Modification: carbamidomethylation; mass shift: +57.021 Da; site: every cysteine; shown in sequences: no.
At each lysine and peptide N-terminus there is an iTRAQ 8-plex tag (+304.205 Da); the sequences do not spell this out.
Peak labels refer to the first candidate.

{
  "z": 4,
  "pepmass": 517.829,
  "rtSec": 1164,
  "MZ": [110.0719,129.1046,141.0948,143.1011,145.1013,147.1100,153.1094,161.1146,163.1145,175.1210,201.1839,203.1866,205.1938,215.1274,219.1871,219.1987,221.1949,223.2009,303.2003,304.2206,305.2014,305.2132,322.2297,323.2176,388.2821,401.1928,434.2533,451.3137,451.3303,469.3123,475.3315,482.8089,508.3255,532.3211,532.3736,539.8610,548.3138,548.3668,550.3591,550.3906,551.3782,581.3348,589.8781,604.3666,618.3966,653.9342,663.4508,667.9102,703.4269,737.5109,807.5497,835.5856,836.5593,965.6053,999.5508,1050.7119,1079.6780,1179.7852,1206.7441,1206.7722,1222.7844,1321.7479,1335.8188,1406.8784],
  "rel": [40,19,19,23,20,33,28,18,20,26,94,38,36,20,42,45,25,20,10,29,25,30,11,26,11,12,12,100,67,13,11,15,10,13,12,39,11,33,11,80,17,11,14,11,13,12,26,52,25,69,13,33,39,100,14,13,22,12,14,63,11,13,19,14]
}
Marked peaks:
- 451.31: y1 +K
- 550.39: y2 +V
- 737.51: b1 +K
- 965.61: b3 +VE
- 539.86: b4 2+ +L
- 1206.77: b5 +Q
- 667.91: b6 2+ +Q
- 703.43: b7 2+ +A
- 532.37: y2-H2O
- 305.21: tag ion
First choice: KVELQQAIVK
Posterior probability: 0.99
Backbone bonds with an ion: 8 of 9
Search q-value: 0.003

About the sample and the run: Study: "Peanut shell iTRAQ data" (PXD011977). The analysed material came from Arachis hypogaea. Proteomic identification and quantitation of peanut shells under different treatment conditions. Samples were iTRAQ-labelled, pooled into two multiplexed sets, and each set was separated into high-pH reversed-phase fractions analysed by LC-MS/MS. The protease here was trypsin. The spectra were recorded on TripleTOF 5600.